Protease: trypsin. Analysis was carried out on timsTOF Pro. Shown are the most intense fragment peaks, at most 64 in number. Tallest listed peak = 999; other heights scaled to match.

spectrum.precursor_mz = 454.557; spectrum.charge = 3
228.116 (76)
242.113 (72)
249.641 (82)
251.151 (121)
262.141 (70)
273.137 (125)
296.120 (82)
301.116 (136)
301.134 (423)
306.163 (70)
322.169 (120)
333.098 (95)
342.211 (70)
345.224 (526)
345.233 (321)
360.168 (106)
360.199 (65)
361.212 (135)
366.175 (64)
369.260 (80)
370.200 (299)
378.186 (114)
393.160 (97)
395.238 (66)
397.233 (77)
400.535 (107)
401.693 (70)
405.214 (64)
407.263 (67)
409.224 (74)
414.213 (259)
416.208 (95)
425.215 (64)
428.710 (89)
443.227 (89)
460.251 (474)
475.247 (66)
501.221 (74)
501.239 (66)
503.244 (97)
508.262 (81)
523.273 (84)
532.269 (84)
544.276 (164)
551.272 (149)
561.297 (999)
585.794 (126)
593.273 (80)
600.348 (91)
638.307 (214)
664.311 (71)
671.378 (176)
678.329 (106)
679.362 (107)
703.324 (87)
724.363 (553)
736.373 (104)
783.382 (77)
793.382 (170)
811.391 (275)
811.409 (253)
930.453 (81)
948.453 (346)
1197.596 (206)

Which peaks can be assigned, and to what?
y3 +AVR	345.224
y4 +D	460.251
y5 +T	561.297
y6 +Y	724.363
y7 +S	811.391
y8 +H	948.453
b3 +YHL	414.213
b4 +H	551.272
b5 +S	638.307
y4-NH3	443.227
y5-NH3	544.276
y7-H2O	793.382
a2	273.137
internal HL	251.151

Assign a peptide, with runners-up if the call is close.
YHLHSYTDAVR
Confidence: high